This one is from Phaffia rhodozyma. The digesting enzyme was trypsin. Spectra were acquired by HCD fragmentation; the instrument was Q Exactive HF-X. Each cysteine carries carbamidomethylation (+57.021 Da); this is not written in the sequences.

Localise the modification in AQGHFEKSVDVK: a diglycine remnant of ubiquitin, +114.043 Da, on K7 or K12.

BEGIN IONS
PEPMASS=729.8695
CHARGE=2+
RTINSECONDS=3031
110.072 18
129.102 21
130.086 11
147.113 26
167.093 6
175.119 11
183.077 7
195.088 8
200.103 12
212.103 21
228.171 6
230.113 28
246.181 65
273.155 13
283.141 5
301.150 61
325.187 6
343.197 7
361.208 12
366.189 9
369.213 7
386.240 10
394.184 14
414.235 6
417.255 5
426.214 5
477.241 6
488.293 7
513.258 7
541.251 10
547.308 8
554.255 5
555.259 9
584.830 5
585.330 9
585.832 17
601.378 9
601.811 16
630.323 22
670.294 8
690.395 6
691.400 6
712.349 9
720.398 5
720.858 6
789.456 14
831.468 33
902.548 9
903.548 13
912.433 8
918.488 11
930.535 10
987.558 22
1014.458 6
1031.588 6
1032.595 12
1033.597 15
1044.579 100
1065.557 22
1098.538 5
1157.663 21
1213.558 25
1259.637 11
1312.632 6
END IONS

site: K7 | peptide: AQGHFEK[GG]SVDVK. K7 fits y(1) at 147.113, y(2) at 246.181 and b(10) at 1213.558; the alternative, K12, fails to.

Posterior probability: 0.99
What each peak is: 110.072 -> imm(H), 129.102 -> y(1)-18, 130.086 -> y(1)-17, 147.113 -> y(1), 183.077 -> b(2)-17, 200.103 -> b(2), 228.171 -> y(2)-18, 246.181 -> y(2), 343.197 -> y(3)-18, 361.208 -> y(3), 366.189 -> a(4), 394.184 -> b(4), 513.258 -> a(5), 541.251 -> b(5), 547.308 -> y(5), 601.811 -> y(9)^2, 630.323 -> y(10)^2, 670.294 -> b(6), 720.858 -> precursor-18^2, 912.433 -> b(7), 918.488 -> y(7), 1065.557 -> y(8), 1098.538 -> b(9), 1213.558 -> b(10), 1259.637 -> y(10), 1312.632 -> b(11)